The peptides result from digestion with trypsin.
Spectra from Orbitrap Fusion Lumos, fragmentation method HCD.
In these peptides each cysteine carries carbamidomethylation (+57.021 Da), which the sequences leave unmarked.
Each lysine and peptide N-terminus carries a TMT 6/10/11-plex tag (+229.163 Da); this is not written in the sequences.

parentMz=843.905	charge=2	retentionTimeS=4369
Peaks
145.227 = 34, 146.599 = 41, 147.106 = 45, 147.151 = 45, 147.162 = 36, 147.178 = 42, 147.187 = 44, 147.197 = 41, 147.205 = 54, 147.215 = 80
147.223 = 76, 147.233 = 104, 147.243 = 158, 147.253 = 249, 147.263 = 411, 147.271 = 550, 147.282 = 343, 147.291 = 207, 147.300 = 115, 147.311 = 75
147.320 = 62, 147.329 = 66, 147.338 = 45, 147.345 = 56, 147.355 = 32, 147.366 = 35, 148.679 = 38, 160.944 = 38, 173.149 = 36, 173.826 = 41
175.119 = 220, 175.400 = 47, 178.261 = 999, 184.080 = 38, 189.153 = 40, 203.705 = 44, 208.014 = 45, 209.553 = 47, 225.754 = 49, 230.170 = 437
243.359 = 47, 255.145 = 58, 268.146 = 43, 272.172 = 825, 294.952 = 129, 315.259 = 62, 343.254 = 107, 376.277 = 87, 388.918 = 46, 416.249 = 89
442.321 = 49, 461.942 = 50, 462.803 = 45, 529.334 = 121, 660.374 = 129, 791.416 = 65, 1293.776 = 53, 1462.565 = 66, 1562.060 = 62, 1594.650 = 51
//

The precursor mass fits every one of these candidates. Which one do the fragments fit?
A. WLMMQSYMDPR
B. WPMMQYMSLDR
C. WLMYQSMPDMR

The answer is A, WLMMQSYMDPR. Count of matched b and y ions: 6 for A, 2 for B and 4 for C.

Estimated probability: 0.99
Marked peaks: 175.12 -> y1; 230.17 -> intact tag; 255.15 -> y2-NH3; 272.17 -> y2; 416.25 -> b1; 529.33 -> b2; 660.37 -> b3; 791.42 -> b4